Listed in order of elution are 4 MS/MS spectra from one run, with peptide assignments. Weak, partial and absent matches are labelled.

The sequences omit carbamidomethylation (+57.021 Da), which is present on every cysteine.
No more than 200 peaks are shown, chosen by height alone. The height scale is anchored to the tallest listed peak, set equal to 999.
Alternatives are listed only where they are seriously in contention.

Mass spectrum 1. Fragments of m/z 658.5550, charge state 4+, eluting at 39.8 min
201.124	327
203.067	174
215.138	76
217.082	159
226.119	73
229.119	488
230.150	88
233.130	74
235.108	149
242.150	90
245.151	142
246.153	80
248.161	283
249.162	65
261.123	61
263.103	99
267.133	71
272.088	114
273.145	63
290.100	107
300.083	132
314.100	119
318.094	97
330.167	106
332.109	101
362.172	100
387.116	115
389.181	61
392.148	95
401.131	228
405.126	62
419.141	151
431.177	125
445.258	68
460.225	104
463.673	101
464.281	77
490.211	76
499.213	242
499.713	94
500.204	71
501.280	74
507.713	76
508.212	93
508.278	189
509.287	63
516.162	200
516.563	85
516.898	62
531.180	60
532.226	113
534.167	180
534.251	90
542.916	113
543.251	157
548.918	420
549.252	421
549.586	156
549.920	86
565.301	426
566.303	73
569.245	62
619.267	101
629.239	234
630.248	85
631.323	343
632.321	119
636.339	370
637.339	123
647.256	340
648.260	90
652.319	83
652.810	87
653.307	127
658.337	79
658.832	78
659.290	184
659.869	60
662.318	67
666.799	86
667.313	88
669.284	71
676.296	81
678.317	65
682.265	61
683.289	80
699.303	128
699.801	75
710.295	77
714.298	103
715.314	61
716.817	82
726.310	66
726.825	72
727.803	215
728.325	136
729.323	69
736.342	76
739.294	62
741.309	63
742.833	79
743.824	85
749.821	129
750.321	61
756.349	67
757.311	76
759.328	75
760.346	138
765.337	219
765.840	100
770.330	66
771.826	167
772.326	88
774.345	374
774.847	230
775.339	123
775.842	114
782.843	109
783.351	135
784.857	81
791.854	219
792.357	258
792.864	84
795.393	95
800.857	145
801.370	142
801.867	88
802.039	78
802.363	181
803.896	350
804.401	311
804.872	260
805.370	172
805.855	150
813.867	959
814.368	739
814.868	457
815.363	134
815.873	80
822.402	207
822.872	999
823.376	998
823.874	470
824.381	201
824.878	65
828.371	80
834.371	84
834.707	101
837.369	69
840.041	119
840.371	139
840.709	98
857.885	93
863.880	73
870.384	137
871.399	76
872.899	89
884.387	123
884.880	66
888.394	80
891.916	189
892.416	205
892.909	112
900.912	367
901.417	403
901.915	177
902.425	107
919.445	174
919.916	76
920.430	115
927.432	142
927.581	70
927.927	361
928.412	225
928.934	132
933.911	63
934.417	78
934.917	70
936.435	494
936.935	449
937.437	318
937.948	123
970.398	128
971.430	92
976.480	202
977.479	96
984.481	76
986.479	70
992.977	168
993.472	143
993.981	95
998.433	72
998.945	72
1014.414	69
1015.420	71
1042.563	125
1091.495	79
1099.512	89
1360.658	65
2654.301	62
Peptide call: LDSDSEIAGVPPLHADGPGEAGPYTK with a calcium ion in place of two protons (+37.947 Da) (unlocalised) (0.90)
Measured neutral mass: 2630.191 Da
Annotated peaks: [(248.161, "y2"), (508.278, "y4"), (565.301, "y5"), (636.339, "y6"), (822.402, "y8"), (919.445, "y9"), (460.225, "y9(2+)"), (976.480, "y10"), (669.284, "y13(2+)"), (774.345, "y15(2+)"), (516.563, "y15(3+)"), (822.872, "y16(2+)"), (548.918, "y16(3+)"), (900.912, "y18(2+)"), (936.435, "y19(2+)"), (992.977, "y20(2+)"), (662.318, "y20(3+)"), (840.041, "y25(3+)"), (229.119, "b2"), (431.177, "b4"), (647.256, "b6"), (760.346, "b7"), (888.394, "b9"), (828.371, "b16(2+)"), (933.911, "b19(2+)"), (998.433, "b20(2+)"), (230.150, "y2-18"), (716.817, "y14-18(2+)"), (765.337, "y15-18(2+)"), (813.867, "y16-18(2+)"), (863.880, "y17-17(2+)"), (891.916, "y18-18(2+)"), (927.432, "y19-18(2+)"), (927.927, "y19-17(2+)"), (500.204, "b5-18"), (629.239, "b6-18"), (870.384, "b9-18"), (201.124, "a2"), (203.067, "DS internal"), (217.082, "SE internal"), (226.119, "AGP internal"), (233.130, "PY-28 internal"), (242.150, "IAG internal"), (261.123, "PY internal"), (272.088, "SDS-18 internal"), (290.100, "SDS internal"), (300.083, "DSD-18 internal"), (314.100, "DSE-18 internal"), (318.094, "DSD internal"), (330.167, "SEI internal"), (332.109, "DSE internal"), (362.172, "PYT internal"), (389.181, "AGPY internal"), (405.126, "DSDS internal"), (419.141, "SDSE internal"), (445.258, "PPLH internal"), (249.162, "y2 M+1"), (516.898, "y15(3+) M+1"), (549.252, "y16(3+) M+1"), (549.586, "y16(3+) M+2"), (549.920, "y16(3+) M+3"), (566.303, "y5 M+1"), (630.248, "b6-18 M+1"), (637.339, "y6 M+1"), (648.260, "b6 M+1"), (765.840, "y15-18(2+) M+1"), (774.847, "y15(2+) M+1"), (814.368, "y16-18(2+) M+1"), (814.868, "y16-18(2+) M+2"), (815.363, "y16-18(2+) M+3"), (823.376, "y16(2+) M+1"), (823.874, "y16(2+) M+2"), (824.381, "y16(2+) M+3"), (840.371, "y25(3+) M+1"), (840.709, "y25(3+) M+2"), (892.416, "y18-18(2+) M+1"), (901.417, "y18(2+) M+1"), (901.915, "y18(2+) M+2"), (902.425, "y18(2+) M+3"), (934.417, "b19(2+) M+1"), (934.917, "b19(2+) M+2"), (936.935, "y19(2+) M+1"), (937.437, "y19(2+) M+2"), (977.479, "y10 M+1"), (993.472, "y20(2+) M+1"), (993.981, "y20(2+) M+2")]

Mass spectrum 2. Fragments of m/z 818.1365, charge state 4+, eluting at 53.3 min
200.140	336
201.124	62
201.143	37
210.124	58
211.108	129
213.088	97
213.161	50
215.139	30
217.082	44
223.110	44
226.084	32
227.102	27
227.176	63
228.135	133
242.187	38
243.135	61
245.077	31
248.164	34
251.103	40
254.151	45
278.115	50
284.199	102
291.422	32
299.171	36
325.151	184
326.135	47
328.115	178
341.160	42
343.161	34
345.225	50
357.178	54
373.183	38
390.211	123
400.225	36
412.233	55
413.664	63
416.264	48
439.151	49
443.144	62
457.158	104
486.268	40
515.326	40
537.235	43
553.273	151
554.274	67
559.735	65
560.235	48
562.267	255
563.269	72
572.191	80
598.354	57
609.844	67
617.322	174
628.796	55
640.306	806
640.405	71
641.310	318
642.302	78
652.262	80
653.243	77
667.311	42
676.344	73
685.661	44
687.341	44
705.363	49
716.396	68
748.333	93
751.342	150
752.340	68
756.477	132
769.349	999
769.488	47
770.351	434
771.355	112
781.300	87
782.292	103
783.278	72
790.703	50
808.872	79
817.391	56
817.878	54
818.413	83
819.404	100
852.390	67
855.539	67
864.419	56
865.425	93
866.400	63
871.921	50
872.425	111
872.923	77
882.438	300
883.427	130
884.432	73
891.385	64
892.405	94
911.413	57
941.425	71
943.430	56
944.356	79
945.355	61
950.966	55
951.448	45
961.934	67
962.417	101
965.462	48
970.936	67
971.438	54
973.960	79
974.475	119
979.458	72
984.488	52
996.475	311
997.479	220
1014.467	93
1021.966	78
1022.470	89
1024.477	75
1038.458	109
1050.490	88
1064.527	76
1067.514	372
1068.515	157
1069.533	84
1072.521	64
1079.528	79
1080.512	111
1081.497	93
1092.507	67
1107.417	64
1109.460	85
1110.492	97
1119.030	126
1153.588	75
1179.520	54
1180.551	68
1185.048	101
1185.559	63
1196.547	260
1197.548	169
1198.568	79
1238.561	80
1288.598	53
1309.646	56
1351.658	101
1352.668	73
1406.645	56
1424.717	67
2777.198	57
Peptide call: QVDPDDEYYKIGKEYNIEANIESYTNR via the M+3 peak (0.80) or QVDPDDEYYKIGKEYN[Deamidated]IEANIESYTNR via the M+2 peak (0.05)
Measured neutral mass: 3268.517 Da (M+3 peak)
Annotated peaks for the leading candidate: [(390.211, "y3"), (553.273, "y4"), (640.306, "y5"), (769.349, "y6"), (882.438, "y7"), (996.475, "y8"), (1067.514, "y9"), (1196.547, "y10"), (1309.646, "y11"), (950.966, "y16(2+)"), (228.135, "b2"), (343.161, "b3"), (373.183, "y3-17"), (751.342, "y6-18"), (864.419, "y7-18"), (1050.490, "y9-17"), (1179.520, "y10-17"), (1406.645, "y12-17"), (210.124, "b2-18"), (211.108, "b2-17"), (325.151, "b3-18"), (326.135, "b3-17"), (537.235, "b5-18"), (652.262, "b6-18"), (653.243, "b6-17"), (781.300, "b7-18"), (782.292, "b7-17"), (944.356, "b8-18"), (1107.417, "b9-18"), (970.936, "b16-17(2+)"), (200.140, "a2"), (213.088, "DP internal"), (215.139, "IE-28 internal"), (217.082, "ES internal"), (223.110, "SY-28 internal"), (242.187, "KI internal"), (243.135, "IE internal"), (245.077, "DE internal"), (251.103, "SY internal"), (278.115, "YN internal"), (299.171, "ANI internal"), (328.115, "DPD internal"), (357.178, "NIE internal"), (443.144, "DPDD internal"), (457.158, "PDDE internal"), (201.143, "a2 M+1"), (554.274, "y4 M+1"), (641.310, "y5 M+1"), (752.340, "y6-18 M+1"), (770.351, "y6 M+1"), (771.355, "y6 M+2"), (865.425, "y7-18 M+1"), (945.355, "b8-18 M+1"), (971.438, "b16-17(2+) M+1"), (997.479, "y8 M+1"), (1068.515, "y9 M+1"), (1197.548, "y10 M+1")]

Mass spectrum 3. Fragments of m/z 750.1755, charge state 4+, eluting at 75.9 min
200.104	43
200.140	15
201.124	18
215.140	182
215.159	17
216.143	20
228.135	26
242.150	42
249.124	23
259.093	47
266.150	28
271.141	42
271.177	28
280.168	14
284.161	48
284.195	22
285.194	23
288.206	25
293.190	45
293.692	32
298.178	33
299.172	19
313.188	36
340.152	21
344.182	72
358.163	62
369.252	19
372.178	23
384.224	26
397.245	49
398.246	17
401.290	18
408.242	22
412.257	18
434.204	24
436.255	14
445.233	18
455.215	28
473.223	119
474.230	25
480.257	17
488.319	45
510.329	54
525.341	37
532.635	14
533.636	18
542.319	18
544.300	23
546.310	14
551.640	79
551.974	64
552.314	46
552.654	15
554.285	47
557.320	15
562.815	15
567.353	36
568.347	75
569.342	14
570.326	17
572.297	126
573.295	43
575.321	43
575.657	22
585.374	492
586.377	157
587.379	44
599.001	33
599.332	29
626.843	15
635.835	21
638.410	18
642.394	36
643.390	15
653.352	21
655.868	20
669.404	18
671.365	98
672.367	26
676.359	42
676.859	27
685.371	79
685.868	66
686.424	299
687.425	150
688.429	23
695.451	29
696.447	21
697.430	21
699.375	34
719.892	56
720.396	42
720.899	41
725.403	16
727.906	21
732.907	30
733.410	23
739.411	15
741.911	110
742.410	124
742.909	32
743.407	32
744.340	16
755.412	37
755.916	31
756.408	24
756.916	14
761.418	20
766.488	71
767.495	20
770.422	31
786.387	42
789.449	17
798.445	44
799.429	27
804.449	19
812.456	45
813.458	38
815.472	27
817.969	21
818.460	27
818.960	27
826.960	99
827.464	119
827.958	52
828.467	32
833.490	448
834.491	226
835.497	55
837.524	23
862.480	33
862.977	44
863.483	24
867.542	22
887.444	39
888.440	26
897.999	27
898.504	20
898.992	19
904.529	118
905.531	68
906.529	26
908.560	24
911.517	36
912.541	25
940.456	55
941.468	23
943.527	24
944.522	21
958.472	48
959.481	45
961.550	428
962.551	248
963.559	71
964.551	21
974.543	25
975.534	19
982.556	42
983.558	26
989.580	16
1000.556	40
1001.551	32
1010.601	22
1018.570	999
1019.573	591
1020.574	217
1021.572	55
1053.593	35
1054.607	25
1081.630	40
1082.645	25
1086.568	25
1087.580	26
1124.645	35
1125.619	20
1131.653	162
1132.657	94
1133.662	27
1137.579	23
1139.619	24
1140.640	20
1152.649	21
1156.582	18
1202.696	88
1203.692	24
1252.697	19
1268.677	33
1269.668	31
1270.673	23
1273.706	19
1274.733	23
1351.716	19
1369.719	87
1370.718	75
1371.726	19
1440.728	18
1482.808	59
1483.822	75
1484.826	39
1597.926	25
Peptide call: TLEEVVDTAKPSVLIGAAAIGGAFTPSILR via the M+1 peak (0.99)
Monoisotopic mass: 2995.6594 Da | Measured neutral mass: 2996.673 Da (M+1 peak)
Annotated peaks: [(288.206, "y2"), (401.290, "y3"), (488.319, "y4"), (585.374, "y5"), (293.190, "y5(2+)"), (686.424, "y6"), (833.490, "y7"), (904.529, "y8"), (961.550, "y9"), (1018.570, "y10"), (1131.653, "y11"), (1202.696, "y12"), (215.140, "b2"), (344.182, "b3"), (473.223, "b4"), (572.297, "b5"), (671.365, "b6"), (786.387, "b7"), (887.444, "b8"), (958.472, "b9"), (1086.568, "b10"), (635.835, "b12(2+)"), (1369.719, "b13"), (685.371, "b13(2+)"), (1482.808, "b14"), (741.911, "b14(2+)"), (798.445, "b15(2+)"), (826.960, "b16(2+)"), (862.480, "b17(2+)"), (897.999, "b18(2+)"), (271.177, "y2-17"), (567.353, "y5-18"), (568.347, "y5-17"), (669.404, "y6-17"), (815.472, "y7-18"), (408.242, "y7-18(2+)"), (943.527, "y9-18"), (1000.556, "y10-18"), (557.320, "y11-18(2+)"), (455.215, "b4-18"), (554.285, "b5-18"), (653.352, "b6-18"), (940.456, "b9-18"), (1351.716, "b13-18"), (676.359, "b13-18(2+)"), (732.907, "b14-18(2+)"), (789.449, "b15-18(2+)"), (817.969, "b16-18(2+)"), (818.460, "b16-17(2+)"), (445.233, "a4"), (544.300, "a5"), (200.104, "GAA internal"), (200.140, "AK internal"), (201.124, "SI internal"), (228.135, "IGG internal"), (242.150, "IGA internal"), (249.124, "FT internal"), (259.093, "EE internal"), (266.150, "PSV-18 internal"), (271.141, "GAAA internal"), (280.168, "PSI-18 internal"), (284.161, "PSV internal"), (298.178, "PSI internal"), (299.172, "AIGG internal"), (313.188, "KPS internal"), (340.152, "EEV-18 internal"), (358.163, "EEV internal"), (372.178, "LEE internal"), (384.224, "AKPS internal"), (397.245, "PSVL internal"), (412.257, "KPSV internal"), (510.329, "PSVLI internal"), (216.143, "b2 M+1"), (293.692, "y5(2+) M+1"), (398.246, "PSVL internal M+1"), (474.230, "b4 M+1"), (573.295, "b5 M+1"), (586.377, "y5 M+1"), (587.379, "y5 M+2"), (672.367, "b6 M+1"), (676.859, "b13-18(2+) M+1"), (685.868, "b13(2+) M+1"), (687.425, "y6 M+1"), (688.429, "y6 M+2"), (733.410, "b14-18(2+) M+1"), (742.410, "b14(2+) M+1"), (742.909, "b14(2+) M+2"), (743.407, "b14(2+) M+3"), (818.960, "b16-17(2+) M+1"), (827.464, "b16(2+) M+1"), (827.958, "b16(2+) M+2"), (828.467, "b16(2+) M+3"), (834.491, "y7 M+1"), (835.497, "y7 M+2"), (862.977, "b17(2+) M+1"), (863.483, "b17(2+) M+2"), (888.440, "b8 M+1"), (898.504, "b18(2+) M+1"), (905.531, "y8 M+1"), (906.529, "y8 M+2"), (944.522, "y9-18 M+1"), (959.481, "b9 M+1"), (962.551, "y9 M+1"), (963.559, "y9 M+2"), (1001.551, "y10-18 M+1"), (1019.573, "y10 M+1"), (1020.574, "y10 M+2"), (1021.572, "y10 M+3"), (1087.580, "b10 M+1"), (1132.657, "y11 M+1"), (1133.662, "y11 M+2"), (1203.692, "y12 M+1"), (1370.718, "b13 M+1"), (1371.726, "b13 M+2"), (1483.822, "b14 M+1"), (1484.826, "b14 M+2")]

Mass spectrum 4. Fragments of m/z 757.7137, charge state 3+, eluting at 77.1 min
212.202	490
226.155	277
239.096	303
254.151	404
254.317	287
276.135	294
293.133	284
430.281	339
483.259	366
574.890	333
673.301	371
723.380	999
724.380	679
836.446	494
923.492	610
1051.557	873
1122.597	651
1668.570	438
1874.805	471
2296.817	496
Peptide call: VCDTGNIFQLAQSISTFAAAR via the M+1 peak (0.75) or VCDTGN[Deamidated]IFQLAQSISTFAAAR (0.10)
Measured neutral mass: 2270.119 Da (M+1 peak)
Annotated peaks for the leading candidate: [(723.380, "y7"), (836.446, "y8"), (923.492, "y9"), (1051.557, "y10"), (1122.597, "y11"), (276.135, "FQ internal"), (724.380, "y7 M+1")]

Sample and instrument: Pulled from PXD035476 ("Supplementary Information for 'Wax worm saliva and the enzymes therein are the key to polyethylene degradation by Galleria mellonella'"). Source species: Galleria mellonella. Sample conditions: material: saliva; time: larva; medium: beeswax. Protease for the digest: trypsin. Which instrument? Q Exactive HF.